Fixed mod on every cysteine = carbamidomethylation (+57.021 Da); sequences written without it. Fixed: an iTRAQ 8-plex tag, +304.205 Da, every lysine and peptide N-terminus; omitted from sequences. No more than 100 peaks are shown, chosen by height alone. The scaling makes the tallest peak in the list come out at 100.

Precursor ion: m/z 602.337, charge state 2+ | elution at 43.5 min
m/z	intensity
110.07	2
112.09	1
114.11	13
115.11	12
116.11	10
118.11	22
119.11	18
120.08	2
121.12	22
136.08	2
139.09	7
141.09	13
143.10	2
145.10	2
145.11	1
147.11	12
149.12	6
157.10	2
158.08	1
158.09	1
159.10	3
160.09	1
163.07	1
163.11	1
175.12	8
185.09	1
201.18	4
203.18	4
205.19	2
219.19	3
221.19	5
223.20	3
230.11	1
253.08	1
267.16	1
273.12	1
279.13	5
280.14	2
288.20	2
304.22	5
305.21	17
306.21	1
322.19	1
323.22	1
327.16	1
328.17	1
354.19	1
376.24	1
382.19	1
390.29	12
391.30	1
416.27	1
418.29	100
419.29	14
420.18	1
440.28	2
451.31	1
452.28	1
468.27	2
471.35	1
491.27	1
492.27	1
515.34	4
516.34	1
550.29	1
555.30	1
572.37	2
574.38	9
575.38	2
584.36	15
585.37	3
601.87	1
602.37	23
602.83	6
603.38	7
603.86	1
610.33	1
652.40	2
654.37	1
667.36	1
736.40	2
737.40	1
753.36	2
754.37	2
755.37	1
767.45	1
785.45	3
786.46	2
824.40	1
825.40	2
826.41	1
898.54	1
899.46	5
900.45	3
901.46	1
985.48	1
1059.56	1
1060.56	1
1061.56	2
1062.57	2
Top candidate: YSVIFDR
Confidence: 80%
Precursor neutral mass: 1202.659 Da
Assigned peaks: 175.12 [y1] | 550.29 [y4] | 736.40 [y6] | 468.27 [b1] | 555.30 [b2] | 654.37 [b3] | 767.45 [b4] | 158.09 [y1-NH3] | 273.12 [y2-NH3] | 420.18 [y3-NH3] | 440.28 [a1] | 112.09 [R-NH3 immonium] | 136.08 [Y immonium] | 114.11 [reporter] | 115.11 [reporter] | 116.11 [reporter] | 118.11 [reporter] | 119.11 [reporter] | 121.12 [reporter] | 737.40 [y6 isotope]

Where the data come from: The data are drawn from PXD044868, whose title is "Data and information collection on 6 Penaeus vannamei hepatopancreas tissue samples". The sample analysed here came from Penaeus vannamei. Sample conditions: material: hepatopancreas; treatment: white spot syndrome virus infection; time: 12 h post infection. Peptides were generated by digestion with trypsin. The data come from Q Exactive HF.